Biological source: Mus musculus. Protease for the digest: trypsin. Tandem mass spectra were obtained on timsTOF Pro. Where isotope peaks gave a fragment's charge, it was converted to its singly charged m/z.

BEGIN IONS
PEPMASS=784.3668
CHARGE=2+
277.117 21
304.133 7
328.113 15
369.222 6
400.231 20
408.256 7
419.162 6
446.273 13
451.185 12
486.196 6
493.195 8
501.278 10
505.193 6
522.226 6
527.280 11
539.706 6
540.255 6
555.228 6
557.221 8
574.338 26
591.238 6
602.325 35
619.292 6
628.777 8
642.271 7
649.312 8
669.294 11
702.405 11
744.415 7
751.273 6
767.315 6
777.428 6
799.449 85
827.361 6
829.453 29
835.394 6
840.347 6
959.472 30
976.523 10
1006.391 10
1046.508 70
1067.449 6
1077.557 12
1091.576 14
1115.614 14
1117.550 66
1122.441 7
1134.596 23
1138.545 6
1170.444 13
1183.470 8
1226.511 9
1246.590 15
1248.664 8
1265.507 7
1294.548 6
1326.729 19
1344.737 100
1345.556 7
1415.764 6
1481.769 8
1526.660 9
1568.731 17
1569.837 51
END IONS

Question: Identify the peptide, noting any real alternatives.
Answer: SSFEASC[Carbamidomethyl]PQQWIK (confidence 99%)

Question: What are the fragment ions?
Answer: 304.133 b3-H2O, 400.231 y6++, 446.273 y3, 451.185 b4, 522.226 b5, 540.255 int PQQW, 574.338 y4, 591.238 b6-H2O, 702.405 y5, 751.273 b7-H2O, 799.449 y6, 959.472 y7, 1046.508 y8, 1117.550 y9, 1122.441 b10, 1246.590 y10

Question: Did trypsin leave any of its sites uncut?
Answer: None present.

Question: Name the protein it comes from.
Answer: Cytochrome c oxidase assembly factor 6 homolog (Coa6, Q8BGD8), residues 38 to 50.

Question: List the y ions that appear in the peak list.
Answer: y3, y4, y5, y6, y7, y8, y9 and y10.

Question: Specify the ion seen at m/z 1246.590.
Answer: m/z: 1246.590 | Ion: y10 | Description: the last 10 residues (EASCPQQWIK), charge 1+